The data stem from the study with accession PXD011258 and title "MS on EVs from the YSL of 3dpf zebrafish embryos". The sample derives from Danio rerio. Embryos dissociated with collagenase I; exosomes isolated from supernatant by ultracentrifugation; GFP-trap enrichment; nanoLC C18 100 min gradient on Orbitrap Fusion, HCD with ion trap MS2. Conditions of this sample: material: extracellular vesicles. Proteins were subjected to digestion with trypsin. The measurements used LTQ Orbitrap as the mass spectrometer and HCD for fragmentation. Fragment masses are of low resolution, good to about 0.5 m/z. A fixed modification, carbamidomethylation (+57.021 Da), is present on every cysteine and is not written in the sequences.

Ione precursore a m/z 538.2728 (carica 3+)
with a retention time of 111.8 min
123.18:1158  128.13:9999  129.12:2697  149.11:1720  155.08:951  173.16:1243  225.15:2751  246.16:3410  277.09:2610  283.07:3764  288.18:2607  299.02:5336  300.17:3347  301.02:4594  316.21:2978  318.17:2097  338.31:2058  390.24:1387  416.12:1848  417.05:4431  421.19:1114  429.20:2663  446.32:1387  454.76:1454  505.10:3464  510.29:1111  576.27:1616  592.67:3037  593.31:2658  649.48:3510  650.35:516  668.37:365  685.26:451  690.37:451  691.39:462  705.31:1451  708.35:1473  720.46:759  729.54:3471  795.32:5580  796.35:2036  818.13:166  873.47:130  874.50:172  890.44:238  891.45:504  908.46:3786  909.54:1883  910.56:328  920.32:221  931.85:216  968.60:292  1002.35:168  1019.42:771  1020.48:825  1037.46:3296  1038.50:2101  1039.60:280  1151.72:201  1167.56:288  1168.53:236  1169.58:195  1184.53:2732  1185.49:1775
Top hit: [+42.0106]-ICLFELSDFKGNK, 0.85
PTMs: acetylation on the N-terminus
Formula: C73H113N17O22S
Precursor error: -0.1 ppm
From protein: Beta-crystallin B1 (crybb1, Q6DGZ8)
Measured neutral mass: 1611.797 Da
Assigned peaks: 318.17 = y3; 446.32 = y4; 593.31 = y5; 708.35 = y6; 795.32 = y7; 908.46 = y8; 454.76 = y8^2; 1037.46 = y9; 1184.53 = y10; 592.67 = y10^2; 649.48 = y11^2; 729.54 = y12^2; 316.21 = b2; 429.20 = b3; 576.27 = b4; 705.31 = b5; 1020.48 = b8; 1167.56 = b9; 690.37 = y6-H2O; 691.39 = y6-NH3; 890.44 = y8-H2O; 891.45 = y8-NH3; 1019.42 = y9-H2O; 510.29 = y9-H2O^2; 720.46 = y12-H2O^2; 128.13 = a1; 796.35 = y7+i; 909.54 = y8+i; 1038.50 = y9+i; 1168.53 = b9+i; 1185.49 = y10+i